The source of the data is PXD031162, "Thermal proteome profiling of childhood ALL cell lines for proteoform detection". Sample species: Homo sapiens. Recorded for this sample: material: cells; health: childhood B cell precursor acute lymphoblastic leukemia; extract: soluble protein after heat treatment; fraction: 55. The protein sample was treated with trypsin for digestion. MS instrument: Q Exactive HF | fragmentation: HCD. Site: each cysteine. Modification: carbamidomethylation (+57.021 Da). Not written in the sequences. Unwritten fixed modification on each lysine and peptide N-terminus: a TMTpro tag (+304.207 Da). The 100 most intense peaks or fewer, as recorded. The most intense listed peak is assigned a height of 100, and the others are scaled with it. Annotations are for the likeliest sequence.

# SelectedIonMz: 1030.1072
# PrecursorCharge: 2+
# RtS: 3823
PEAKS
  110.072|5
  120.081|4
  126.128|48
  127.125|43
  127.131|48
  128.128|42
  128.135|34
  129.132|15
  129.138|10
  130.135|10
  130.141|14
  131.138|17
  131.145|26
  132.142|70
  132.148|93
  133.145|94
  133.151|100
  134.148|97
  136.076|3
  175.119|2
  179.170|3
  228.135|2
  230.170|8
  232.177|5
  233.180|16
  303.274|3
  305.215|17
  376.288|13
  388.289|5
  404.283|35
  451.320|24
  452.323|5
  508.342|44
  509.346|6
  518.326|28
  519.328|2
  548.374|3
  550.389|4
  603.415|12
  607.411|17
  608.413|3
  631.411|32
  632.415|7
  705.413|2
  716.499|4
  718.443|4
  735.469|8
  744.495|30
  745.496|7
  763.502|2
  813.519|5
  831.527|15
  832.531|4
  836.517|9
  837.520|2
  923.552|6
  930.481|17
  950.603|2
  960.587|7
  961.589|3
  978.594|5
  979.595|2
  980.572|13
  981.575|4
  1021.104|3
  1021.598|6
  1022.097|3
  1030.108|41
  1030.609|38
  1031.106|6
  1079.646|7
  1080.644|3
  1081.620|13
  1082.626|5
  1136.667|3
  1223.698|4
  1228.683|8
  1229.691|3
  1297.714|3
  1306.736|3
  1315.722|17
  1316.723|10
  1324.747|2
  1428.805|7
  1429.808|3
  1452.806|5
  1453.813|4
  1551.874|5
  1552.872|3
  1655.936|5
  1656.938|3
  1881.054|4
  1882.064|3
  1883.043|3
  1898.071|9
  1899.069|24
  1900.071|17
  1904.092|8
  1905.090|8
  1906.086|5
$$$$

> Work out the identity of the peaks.
451.320 -> y1 | 508.342 -> y2 | 607.411 -> y3 | 735.469 -> y4 | 836.517 -> y5 | 923.552 -> y6 | 980.572 -> y7 | 1081.620 -> y8 | 1228.683 -> y9 | 1315.722 -> y10 | 1428.805 -> y11 | 1655.936 -> y13 | 404.283 -> b1 | 518.326 -> b2 | 631.411 -> b3 | 744.495 -> b4 | 831.527 -> b5 | 978.594 -> b6 | 1079.646 -> b7 | 1136.667 -> b8 | 1223.698 -> b9 | 1324.747 -> b10 | 1452.806 -> b11 | 1551.874 -> b12 | 718.443 -> y4-17 | 1297.714 -> y10-18 | 813.519 -> b5-18 | 960.587 -> b6-18 | 1306.736 -> b10-18 | 376.288 -> a1 | 603.415 -> a3 | 716.499 -> a4 | 950.603 -> a6 | 1021.104 -> parent-18^2+ | 1021.598 -> parent-17^2+ | 1030.108 -> parent^2+ | 228.135 -> int NL | 120.081 -> immonium F | 305.215 -> cleaved tag | 126.128 -> reporter ion | 127.125 -> reporter ion | 127.131 -> reporter ion | 128.128 -> reporter ion | 128.135 -> reporter ion | 129.132 -> reporter ion | 129.138 -> reporter ion | 130.135 -> reporter ion | 130.141 -> reporter ion | 131.138 -> reporter ion | 131.145 -> reporter ion | 132.142 -> reporter ion | 132.148 -> reporter ion | 133.145 -> reporter ion | 133.151 -> reporter ion | 134.148 -> reporter ion | 452.323 -> y1 iso1 | 509.346 -> y2 iso1 | 519.328 -> b2 iso1 | 608.413 -> y3 iso1 | 632.415 -> b3 iso1 | 745.496 -> b4 iso1 | 832.531 -> b5 iso1 | 837.520 -> y5 iso1 | 961.589 -> b6-18 iso1 | 979.595 -> b6 iso1 | 981.575 -> y7 iso1 | 1022.097 -> parent-17^2+ iso1 | 1030.609 -> parent^2+ iso1 | 1031.106 -> parent^2+ iso2 | 1080.644 -> b7 iso1 | 1082.626 -> y8 iso1 | 1229.691 -> y9 iso1 | 1316.723 -> y10 iso1 | 1429.808 -> y11 iso1 | 1453.813 -> b11 iso1 | 1552.872 -> b12 iso1 | 1656.938 -> y13 iso1

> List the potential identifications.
{"VNLLSFTGSTQVGK": "very high, 99%"}

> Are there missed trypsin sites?
It has none.

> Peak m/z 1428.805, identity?
The peak at m/z 1428.805 is y11: the last 11 residues (LSFTGSTQVGK), charge 1+.

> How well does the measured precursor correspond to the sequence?
Theory gives m/z 1030.1058; the error is then +1.4 ppm.

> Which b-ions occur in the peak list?
b1, b2, b3, b4, b5, b6, b7, b8, b9, b10, b11 and b12.